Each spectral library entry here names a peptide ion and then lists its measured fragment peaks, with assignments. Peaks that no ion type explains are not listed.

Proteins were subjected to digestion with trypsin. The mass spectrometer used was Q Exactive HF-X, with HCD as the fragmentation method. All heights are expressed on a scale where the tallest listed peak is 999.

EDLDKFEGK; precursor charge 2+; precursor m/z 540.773
102.057 477 a1
129.104 839 y1-H2O
130.088 293 y1-NH3
147.114 396 y1
204.137 543 y2
217.085 131 a2
227.069 147 b2-H2O
245.081 243 b2
333.180 132 y3
418.733 237 y7(2+)
476.250 219 y8(2+)
480.251 277 y4
531.765 999 p-H2O(2+)
608.350 230 y5
723.378 338 y6
836.465 185 y7
ID confidence: confident, 99%